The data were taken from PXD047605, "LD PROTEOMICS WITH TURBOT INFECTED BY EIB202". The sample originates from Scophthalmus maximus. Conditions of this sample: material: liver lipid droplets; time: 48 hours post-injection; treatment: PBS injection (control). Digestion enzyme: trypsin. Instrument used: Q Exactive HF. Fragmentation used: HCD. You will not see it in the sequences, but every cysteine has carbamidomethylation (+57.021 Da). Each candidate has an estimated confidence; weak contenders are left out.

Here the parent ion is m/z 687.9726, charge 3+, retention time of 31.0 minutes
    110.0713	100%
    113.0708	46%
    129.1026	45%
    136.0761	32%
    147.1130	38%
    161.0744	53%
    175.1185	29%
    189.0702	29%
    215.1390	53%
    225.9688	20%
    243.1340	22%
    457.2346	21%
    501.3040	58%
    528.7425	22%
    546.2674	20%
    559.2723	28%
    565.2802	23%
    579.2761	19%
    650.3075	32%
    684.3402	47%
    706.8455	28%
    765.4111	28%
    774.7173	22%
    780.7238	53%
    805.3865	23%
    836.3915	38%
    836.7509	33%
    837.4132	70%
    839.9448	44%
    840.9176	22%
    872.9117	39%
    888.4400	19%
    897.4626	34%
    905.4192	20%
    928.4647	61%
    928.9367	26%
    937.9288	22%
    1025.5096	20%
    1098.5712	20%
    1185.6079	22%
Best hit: GMEAEMIQM(ox)HEELAAAER
ID confidence: 45%
Lower-ranked matches: GMEAEM(ox)IQMHEELAAAER, probability 45%
The fragments leave the site open.
Precursor neutral mass: 2060.896 Da
Peak labels, taking the likeliest candidate: 175.1185 (y1), 888.4400 (y8), 1025.5096 (y9), 872.9117 (y15++), 189.0702 (b2), 161.0744 (a2), 110.0713 (immonium H)